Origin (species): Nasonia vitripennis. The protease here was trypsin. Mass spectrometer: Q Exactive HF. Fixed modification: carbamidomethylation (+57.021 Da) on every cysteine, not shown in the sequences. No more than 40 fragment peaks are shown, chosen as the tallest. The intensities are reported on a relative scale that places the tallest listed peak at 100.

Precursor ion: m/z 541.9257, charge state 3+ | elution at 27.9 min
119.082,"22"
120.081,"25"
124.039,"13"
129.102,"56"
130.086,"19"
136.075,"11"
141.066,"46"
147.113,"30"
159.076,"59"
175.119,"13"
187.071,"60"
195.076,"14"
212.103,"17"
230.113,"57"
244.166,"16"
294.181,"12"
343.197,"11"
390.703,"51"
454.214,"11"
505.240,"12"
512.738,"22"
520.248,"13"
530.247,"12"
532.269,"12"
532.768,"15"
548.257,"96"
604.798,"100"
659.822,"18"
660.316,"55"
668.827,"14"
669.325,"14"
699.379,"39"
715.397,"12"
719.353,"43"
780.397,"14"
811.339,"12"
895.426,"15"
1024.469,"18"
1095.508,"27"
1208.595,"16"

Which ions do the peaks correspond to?
- immonium F, 120.081
- y1-H2O, 129.102
- y1-NH3, 130.086
- y1, 147.113
- a2, 159.076
- b2, 187.071
- internal TQ-H2O, 212.103
- internal TQ, 230.113
- y2, 294.181
- internal TQL, 343.197
- y6++, 390.703
- y8++, 512.738
- y9++, 548.257
- y10++, 604.798
- y11-H2O++, 659.822
- y11-NH3++, 660.316
- y11++, 668.827
- y11++ iso1, 669.325
- y12++, 719.353
- y6, 780.397
- y7, 895.426
- y8, 1024.469
- y9, 1095.508
- y10, 1208.595

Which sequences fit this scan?
GETQLAEDDRTNFK
Conf.: high, 99%

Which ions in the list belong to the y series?
y1, y2, y6, y7, y8, y9, y10, y11 and y12.

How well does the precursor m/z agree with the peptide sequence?
Error +1.0 ppm vs. calculated m/z 541.9252.

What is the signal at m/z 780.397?
At m/z 780.397: y6, corresponding to the last 6 residues (DRTNFK), charge 1+.